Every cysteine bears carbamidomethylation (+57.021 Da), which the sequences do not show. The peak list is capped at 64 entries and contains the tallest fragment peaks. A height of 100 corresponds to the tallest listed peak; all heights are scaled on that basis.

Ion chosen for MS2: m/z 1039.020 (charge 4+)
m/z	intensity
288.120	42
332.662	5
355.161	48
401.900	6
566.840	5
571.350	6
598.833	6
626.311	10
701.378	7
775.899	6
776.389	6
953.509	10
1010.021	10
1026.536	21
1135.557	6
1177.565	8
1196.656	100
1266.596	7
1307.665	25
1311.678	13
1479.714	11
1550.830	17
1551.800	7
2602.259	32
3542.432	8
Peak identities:
  355.16 internal PAAD
  571.35 y5
  598.83 y11^2+
  701.38 b7
  775.90 y15^2+
  1026.54 b10
  1135.56 b21^2+
  1196.66 y11
  1266.60 b23^2+
  1311.68 y12
  1550.83 y15
What it could be:
1) LHPPGQAPEVPENGFQNSRDVYVAPAADPDSVQVVIDPK (60%)

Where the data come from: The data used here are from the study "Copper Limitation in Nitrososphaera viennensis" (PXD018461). The sample comes from Nitrososphaera viennensis EN76. Conditions of this sample: strain: EN76; material: cells; treatment: copper limitation (TETA chelator); time: 13 days; extract: TRIzol protein extract. The sample was digested using trypsin. Measured on Q Exactive Plus. Charge deconvolution was applied to those fragments whose charge was readable.